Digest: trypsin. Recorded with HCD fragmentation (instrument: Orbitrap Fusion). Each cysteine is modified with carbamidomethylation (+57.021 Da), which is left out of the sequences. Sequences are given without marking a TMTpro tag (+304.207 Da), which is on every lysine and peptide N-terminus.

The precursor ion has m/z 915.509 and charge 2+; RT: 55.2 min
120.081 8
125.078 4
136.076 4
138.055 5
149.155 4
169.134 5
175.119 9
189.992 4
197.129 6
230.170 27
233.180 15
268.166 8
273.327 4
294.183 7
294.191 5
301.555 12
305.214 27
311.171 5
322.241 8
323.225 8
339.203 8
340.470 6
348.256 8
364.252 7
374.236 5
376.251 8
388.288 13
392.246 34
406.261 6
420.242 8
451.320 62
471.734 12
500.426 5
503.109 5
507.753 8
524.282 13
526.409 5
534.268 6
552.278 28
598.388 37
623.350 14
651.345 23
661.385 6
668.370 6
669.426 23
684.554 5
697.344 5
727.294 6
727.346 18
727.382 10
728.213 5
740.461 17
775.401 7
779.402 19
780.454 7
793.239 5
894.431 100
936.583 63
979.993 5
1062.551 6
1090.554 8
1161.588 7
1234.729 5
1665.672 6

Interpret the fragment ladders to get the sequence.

For the precursor at m/z 915.509 in charge state 2+, the neutral mass is 1829.003 Da.

y-ion ladder, read starting at the C-terminus, from H2O plus a proton (19.018):
y1 451.320: +432.302 = K(+304.21)
y2 598.388: +147.068 = F
y3 669.426: +71.038 = A
y4 740.461: +71.035 = A
y6 936.583: +196.122 = a gap that may be P + V (this step gives no order)
Last y ion to MH+: 893.43 = a gap of unknown composition

b ladder, starting at 1.007 for a proton, read from the N-terminus:
b1 392.246: +391.239 = S with the terminal +304.21
b2 552.278: +160.032 = C(+57.02)
b3 651.345: +99.067 = V
b4 779.402: +128.057 = Q
b5 894.431: +115.029 = D
b7 1090.554: +196.123 = a gap that may be P + V (this step gives no order)
b8 1161.588: +71.034 = A
The gap from the last b ion to the whole peptide (MH+, less water) is 650.41, which corresponds to a gap of unknown composition

Together the steps give SCVQD<196.123>AAFK, with each open stretch written as its mass.

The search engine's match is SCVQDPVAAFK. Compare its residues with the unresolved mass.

Gap 196.123 -> PV (196.121)
Its calculated mass is 1829.000 Da, and the precursor gives 1829.003.

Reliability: 99%
Annotation: b5 = 894.431, y6 = 936.583, y1 = 451.320, y2 = 598.388, b1 = 392.246, b2 = 552.278, whole tag = 305.214, y3 = 669.426, b3 = 651.345, b4 = 779.402, y4 = 740.461, a3 = 623.350, a2 = 524.282, imm F = 120.081, internal PVA = 268.166, b7 = 1090.554, internal PVAA = 339.203, b8 = 1161.588, a1 = 364.252, a7 = 1062.551, b2-H2O = 534.268, internal PV = 197.129, internal PV-CO = 169.134